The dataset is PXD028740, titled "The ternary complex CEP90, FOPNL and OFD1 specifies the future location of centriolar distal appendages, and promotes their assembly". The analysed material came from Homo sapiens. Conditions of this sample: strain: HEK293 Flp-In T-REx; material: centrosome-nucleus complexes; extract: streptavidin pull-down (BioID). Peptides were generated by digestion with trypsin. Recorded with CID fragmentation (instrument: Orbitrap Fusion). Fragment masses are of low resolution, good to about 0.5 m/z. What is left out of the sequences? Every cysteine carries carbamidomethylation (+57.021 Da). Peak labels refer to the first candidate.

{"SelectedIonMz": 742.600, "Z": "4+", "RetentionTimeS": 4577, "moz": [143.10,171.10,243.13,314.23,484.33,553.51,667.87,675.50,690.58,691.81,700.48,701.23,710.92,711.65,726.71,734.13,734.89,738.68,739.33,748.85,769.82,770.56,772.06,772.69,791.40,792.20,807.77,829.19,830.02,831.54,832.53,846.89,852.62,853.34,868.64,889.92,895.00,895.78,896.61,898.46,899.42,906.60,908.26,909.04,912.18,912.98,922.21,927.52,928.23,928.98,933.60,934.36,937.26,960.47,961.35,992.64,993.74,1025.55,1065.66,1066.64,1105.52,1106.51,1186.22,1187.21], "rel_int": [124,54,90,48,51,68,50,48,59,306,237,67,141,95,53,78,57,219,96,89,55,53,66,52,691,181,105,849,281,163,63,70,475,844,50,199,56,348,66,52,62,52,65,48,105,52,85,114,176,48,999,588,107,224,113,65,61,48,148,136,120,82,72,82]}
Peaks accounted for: {"143.10": "a2 or b3(2+)", "171.10": "b2", "484.33": "b5", "675.50": "y5", "710.92": "y18(3+)", "791.40": "y21(3+)", "829.19": "y22(3+)", "852.62": "y23(3+)", "895.78": "y15(2+)", "933.60": "y25(3+)", "937.26": "y7", "1065.66": "y18(2+)", "1105.52": "y9", "1106.51": "y9 13C", "1186.22": "y21(2+)"}
Likeliest peptide: GINQALGALPDKGDLM(+15.99)HDPAM(+15.99)DEELER
Confidence in the match: 0.90
Close rivals: none
Modifications: oxidation on M16 and oxidation on M21
Chemical formula: C123H199N35O46S2
Theoretical neutral mass: 2966.3750 Da
Share of listed intensity explained: 41%
Neutral mass: 2966.371 Da
Order not shown by the fragments: G1-I2, N3-Q4, G7-L9, P10-K12, G13-D18, P19-A20, M21-D22, E23-R27